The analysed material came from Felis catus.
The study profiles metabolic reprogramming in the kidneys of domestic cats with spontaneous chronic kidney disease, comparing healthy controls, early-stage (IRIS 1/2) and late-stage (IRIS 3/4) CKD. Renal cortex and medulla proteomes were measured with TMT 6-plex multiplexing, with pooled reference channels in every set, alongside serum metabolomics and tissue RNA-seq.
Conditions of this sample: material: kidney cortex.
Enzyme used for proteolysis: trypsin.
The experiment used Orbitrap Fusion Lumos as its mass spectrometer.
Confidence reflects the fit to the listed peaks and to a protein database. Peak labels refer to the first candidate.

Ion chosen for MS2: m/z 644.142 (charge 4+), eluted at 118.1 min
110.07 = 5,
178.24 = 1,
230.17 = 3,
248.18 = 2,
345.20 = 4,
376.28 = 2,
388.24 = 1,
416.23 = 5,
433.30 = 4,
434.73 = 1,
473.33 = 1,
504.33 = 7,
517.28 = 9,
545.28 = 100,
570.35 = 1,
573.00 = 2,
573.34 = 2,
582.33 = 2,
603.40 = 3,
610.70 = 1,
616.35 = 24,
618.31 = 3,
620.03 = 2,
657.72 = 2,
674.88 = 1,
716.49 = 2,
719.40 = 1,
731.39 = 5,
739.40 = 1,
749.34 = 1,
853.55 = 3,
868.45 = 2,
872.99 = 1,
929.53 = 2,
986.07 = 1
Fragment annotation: 376.28 = y1 +K[TMT6plex]; 433.30 = y2 +G; 504.33 = y3 +A; 603.40 = y4 +V; 716.49 = y5 +L; 853.55 = y12^2+; 618.31 = b3 +[TMT6plex]-QME; 731.39 = b4 +L; 868.45 = b5 +H; 434.73 = b5^2+; 719.40 = b8^2+ +PDK[TMT6plex]; 872.99 = b11^2+ +PPI; 582.33 = b11^3+; 929.53 = b12^2+ +L; 620.03 = b12^3+; 986.07 = b13^2+ +L; 657.72 = b13^3+; 570.35 = int. PDK[TMT6plex]; 110.07 = H immonium; 230.17 = intact tag
Sequence: [TMT6plex]-QMELHPDK[TMT6plex]PPILLVAGK[TMT6plex]
Estimated probability: 99%
Modified residues: a TMT 6/10/11-plex tag on the N-terminus, a TMT 6/10/11-plex tag on K8 and a TMT 6/10/11-plex tag on K17
Molecular formula: C110[13C]12H204N25[15N]3O29S
Theoretical neutral mass: 2572.5383 Da
Protein match: Unconventional myosin-VI (MYO6, A0ABI7XDY8)
Residues: 1214-1230
Organism: Felis catus
Precursor neutral mass: 2572.539 Da
Order taken from the database: Q1-E3, P6-K8, P9-I11